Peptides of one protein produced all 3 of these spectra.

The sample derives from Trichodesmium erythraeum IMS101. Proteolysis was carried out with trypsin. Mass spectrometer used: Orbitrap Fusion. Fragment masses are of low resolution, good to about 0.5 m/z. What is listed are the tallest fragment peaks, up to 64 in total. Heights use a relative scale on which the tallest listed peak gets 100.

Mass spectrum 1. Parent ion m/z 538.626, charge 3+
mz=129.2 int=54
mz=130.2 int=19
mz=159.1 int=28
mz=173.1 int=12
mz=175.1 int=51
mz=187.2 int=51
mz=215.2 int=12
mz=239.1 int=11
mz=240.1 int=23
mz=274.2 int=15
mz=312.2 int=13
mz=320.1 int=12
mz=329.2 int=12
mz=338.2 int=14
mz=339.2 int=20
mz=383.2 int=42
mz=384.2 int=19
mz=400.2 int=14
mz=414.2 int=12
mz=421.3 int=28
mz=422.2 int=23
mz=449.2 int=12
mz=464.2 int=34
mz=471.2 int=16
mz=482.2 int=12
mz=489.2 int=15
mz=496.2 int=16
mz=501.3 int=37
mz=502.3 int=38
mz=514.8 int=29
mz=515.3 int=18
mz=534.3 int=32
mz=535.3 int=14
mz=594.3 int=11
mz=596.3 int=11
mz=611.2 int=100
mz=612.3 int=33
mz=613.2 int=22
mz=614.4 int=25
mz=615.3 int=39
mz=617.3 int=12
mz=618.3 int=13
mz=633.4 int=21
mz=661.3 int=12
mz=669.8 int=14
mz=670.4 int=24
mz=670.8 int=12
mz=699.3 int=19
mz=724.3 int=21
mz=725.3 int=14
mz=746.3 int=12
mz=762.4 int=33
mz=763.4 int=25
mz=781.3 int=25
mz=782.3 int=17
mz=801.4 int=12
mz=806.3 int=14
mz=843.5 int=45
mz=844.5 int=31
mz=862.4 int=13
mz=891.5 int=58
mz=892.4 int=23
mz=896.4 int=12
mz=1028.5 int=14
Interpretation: EKQSLHEEVIFVR
Est. probability: 99%
Other possibilities: n/a
Matched peaks: y1 at 175.1, y2 at 274.2, y3 at 421.3, y4 at 534.3, y5 at 633.4, y6 at 762.4, y7 at 891.5, y8 at 1028.5, y8++ at 514.8, b2-H2O at 240.1, y10++ or y5-H2O at 615.3, y4 iso1 at 535.3, y7 iso1 at 892.4

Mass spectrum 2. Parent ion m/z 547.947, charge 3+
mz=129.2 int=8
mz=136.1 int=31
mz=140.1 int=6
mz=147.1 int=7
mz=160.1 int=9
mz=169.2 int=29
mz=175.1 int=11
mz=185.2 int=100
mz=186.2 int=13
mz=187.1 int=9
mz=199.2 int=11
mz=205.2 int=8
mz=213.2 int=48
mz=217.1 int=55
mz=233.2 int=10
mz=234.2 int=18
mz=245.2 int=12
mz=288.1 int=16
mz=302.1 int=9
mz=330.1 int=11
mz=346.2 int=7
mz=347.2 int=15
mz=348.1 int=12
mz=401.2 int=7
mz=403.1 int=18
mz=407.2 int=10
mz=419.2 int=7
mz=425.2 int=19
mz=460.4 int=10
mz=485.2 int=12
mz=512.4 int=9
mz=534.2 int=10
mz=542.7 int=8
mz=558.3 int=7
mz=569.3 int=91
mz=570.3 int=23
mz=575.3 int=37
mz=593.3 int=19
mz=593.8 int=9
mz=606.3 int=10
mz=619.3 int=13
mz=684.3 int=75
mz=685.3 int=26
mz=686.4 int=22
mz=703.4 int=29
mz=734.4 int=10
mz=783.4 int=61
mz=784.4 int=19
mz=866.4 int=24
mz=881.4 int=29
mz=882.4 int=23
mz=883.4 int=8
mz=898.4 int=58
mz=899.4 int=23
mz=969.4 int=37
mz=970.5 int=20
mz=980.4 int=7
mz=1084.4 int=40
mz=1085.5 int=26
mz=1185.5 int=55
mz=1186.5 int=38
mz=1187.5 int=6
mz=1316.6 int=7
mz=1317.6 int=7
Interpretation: VIIMTDADVDGSHIR
Est. probability: 99%
Other possibilities: n/a
Matched peaks: y1 at 175.1, y2 at 288.1, y3 at 425.2, y4 at 512.4, y5 at 569.3, y6 at 684.3, y7 at 783.4, y8 at 898.4, y9 at 969.4, y9++ at 485.2, y10 at 1084.4, y10++ at 542.7, y11 at 1185.5, y11++ at 593.3, y12 at 1316.6, b5 at 558.3, b14++ at 734.4, y3-H2O at 407.2, y8-NH3 at 881.4, a2 at 185.2, b2 or y3++ at 213.2, y10-NH3++ or y10-H2O++ at 534.2, y5 iso1 at 570.3, y6 iso1 at 685.3, y7 iso1 at 784.4, y8 iso1 at 899.4, y9 iso1 at 970.5, y10 iso1 at 1085.5, y11 iso1 at 1186.5, y12 iso1 at 1317.6

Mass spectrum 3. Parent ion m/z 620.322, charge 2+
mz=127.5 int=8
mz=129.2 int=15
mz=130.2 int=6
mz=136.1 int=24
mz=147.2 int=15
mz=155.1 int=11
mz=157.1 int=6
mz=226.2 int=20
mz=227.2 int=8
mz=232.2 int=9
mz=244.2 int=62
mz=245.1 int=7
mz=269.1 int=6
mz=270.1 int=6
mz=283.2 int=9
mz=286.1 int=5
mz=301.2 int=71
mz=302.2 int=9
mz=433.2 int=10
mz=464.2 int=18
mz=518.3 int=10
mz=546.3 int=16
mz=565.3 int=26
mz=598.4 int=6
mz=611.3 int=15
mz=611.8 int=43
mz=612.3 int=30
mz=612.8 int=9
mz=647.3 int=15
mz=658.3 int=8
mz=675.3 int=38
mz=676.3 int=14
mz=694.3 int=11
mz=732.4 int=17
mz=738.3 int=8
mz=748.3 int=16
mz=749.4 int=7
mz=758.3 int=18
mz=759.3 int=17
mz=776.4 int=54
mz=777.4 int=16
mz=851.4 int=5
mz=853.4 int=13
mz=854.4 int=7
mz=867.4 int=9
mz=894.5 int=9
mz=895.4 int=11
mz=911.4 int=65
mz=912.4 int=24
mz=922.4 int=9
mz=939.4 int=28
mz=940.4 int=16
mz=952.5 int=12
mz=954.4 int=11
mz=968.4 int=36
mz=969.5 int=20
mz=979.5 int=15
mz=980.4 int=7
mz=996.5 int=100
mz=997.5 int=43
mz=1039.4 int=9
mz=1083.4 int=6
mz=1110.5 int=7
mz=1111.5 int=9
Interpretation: REFIETYGPK
Est. probability: 99%
Other possibilities: n/a
Matched peaks: y1 at 147.2, y2 at 244.2, y3 at 301.2, y4 at 464.2, y5 at 565.3, y6 at 694.3, y8 at 954.4, y9 at 1083.4, b2 at 286.1, b3 at 433.2, b4 at 546.3, b5 at 675.3, b6 at 776.4, b7 at 939.4, b8 at 996.5, y2-H2O at 226.2, b2-NH3 at 269.1, b5-NH3 at 658.3, b6-H2O at 758.3, b7-NH3 at 922.4, b8-NH3 at 979.5, a4 at 518.3, a5 at 647.3, a1 or y1-H2O at 129.2, y5++ or y3-H2O at 283.2, parent-H2O++ at 611.8, Y immonium at 136.1, b6 iso1 at 777.4, b7 iso1 at 940.4, b8-NH3 iso1 at 980.4, b8 iso1 at 997.5

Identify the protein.
DNA topoisomerase (ATP-hydrolyzing) (Tery_3961, Q10XN8).

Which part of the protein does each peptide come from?
EKQSLHEEVIFVR (240-252), VIIMTDADVDGSHIR (746-760), REFIETYGPK (874-883).

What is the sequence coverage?
Covered: 38 of 891 residues = 4%.